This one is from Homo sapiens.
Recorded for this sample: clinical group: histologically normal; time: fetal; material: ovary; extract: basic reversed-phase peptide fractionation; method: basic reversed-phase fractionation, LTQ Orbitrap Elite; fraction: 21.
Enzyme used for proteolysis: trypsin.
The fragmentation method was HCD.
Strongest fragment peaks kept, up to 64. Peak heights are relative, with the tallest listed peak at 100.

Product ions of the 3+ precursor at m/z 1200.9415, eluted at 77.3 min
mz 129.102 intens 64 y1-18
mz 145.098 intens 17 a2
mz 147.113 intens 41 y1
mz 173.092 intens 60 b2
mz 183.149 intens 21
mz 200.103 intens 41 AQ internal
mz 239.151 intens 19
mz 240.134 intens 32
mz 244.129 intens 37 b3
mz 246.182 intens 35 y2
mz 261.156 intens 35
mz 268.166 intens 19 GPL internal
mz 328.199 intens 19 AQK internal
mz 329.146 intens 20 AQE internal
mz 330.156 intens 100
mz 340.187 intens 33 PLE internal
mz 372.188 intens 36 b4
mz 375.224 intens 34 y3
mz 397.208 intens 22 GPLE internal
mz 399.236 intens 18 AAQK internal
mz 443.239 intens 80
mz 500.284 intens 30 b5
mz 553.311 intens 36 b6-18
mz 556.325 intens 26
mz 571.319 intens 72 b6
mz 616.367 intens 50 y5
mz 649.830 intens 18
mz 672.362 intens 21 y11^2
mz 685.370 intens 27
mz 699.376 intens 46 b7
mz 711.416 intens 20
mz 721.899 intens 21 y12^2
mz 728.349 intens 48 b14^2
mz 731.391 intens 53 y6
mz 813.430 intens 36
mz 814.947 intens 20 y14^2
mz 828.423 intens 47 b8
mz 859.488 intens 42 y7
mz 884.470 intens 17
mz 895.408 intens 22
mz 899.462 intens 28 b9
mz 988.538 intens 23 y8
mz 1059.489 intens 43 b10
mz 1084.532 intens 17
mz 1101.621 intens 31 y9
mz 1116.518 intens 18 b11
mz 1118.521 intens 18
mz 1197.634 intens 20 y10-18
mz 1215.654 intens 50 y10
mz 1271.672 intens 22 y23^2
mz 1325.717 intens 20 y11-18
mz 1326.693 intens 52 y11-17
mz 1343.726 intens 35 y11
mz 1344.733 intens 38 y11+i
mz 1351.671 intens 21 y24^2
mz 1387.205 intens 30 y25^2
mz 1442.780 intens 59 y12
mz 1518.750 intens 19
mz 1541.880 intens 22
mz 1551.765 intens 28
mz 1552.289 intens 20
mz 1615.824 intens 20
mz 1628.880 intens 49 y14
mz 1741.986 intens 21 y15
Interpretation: TAAQKAQEAC(+57.02)GPLEMDSALSVVQNLEKDLQEVK - highly likely, 90%
Chemical formula: C151H254N42O55S2 | Intensity explained: 72% | Neutral mass: 3599.803 Da